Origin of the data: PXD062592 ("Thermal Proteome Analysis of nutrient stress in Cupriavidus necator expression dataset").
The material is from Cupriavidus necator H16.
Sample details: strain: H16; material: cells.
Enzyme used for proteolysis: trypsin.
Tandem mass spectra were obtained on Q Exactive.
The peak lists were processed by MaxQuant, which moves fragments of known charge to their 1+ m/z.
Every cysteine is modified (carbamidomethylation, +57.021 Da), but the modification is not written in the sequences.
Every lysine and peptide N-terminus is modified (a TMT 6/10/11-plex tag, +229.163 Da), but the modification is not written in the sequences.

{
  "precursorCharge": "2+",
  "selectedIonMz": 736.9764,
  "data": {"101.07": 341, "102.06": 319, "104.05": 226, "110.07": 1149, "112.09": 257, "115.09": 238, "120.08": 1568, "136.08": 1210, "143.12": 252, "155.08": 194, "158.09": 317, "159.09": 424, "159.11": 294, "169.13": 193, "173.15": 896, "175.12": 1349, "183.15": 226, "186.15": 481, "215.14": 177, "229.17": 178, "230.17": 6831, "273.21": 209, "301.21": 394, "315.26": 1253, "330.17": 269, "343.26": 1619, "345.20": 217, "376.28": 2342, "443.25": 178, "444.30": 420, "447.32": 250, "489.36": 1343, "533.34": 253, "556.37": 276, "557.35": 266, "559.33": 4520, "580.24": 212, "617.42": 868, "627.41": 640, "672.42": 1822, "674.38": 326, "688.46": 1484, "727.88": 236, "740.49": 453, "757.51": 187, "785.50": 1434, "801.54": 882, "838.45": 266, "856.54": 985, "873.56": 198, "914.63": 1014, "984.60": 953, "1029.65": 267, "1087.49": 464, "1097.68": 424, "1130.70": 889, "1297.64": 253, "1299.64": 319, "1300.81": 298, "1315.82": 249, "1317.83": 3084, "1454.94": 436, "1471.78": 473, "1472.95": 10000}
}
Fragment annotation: 376.28 = y1+ +K; 489.36 = y2+ +L; 617.42 = y3+ +Q; 688.46 = y4+ +A; 801.54 = y5+ +I; 914.63 = y6+ +I; 1029.65 = y7+ +D; 1130.70 = y8+ +T; 343.26 = b1+ +I; 444.30 = b2+ +T; 559.33 = b3+ +D; 672.42 = b4+ +I; 785.50 = b5+ +I; 856.54 = b6+ +A; 984.60 = b7+ +Q; 1097.68 = b8+ +L; 315.26 = a1+; 757.51 = a5+; 1472.95 = precursor+; 330.17 = internal TDI; 443.25 = internal TDII; 101.07 = immonium Q; 230.17 = intact tag
Potential peptides:
  ITDIIAQLK (prob. 0.99)
Modifications: only the fixed ones | Calculated monoisotopic mass: 1471.9380 Da | Intensity explained: 67% | Bond coverage: 8 of 8 | Species: Cupriavidus necator | Observed mass: 1471.938 Da